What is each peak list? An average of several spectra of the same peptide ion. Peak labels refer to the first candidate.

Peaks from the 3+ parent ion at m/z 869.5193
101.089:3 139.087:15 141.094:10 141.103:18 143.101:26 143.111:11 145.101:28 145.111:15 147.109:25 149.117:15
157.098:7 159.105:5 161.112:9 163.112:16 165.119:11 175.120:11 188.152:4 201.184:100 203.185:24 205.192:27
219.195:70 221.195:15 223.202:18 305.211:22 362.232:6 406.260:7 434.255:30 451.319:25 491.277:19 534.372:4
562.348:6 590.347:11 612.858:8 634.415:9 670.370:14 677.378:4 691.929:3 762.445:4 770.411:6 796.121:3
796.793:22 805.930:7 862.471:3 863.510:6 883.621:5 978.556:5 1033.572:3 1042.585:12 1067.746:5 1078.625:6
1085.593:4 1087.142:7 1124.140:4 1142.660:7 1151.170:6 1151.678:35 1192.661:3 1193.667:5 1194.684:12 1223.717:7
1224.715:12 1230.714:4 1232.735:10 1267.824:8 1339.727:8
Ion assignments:
| m/z | ion |
|---|---|
| 305.211 | whole tag |
| 406.260 | a1 |
| 434.255 | b1 |
| 451.319 | y1 |
| 491.277 | b2 |
| 534.372 | y4^2 |
| 562.348 | a3 |
| 590.347 | b3 |
| 612.858 | b6^2 |
| 634.415 | y6^2 |
| 670.370 | b7^2 |
| 677.378 | b4 |
| 691.929 | y7^2 |
| 770.411 | b9^2 |
| 805.930 | b10^2 |
| 862.471 | b11^2 |
| 863.510 | prec-H2O^3 |
| 883.621 | y2 |
| 1067.746 | y4 |
| 1078.625 | b12^2 |
| 1224.715 | b6 |
| 1267.824 | y6 |
| 1339.727 | b7 |
Match: (itraq8)-EGVSK(itraq8)DDAEALK(itraq8)K(itraq8) [firm]
Elemental formula: C86[13C]28H196N28[15N]4O35
Bonds covered: 10 of 12
From protein: Large ribosomal subunit protein bL12 (rplL, P0A7K2)
Protein's organism: Escherichia coli
Residues the ladder does not order: K5-D6, A8-E9

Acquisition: The sample is from Escherichia coli. How were the ions fragmented? By HCD.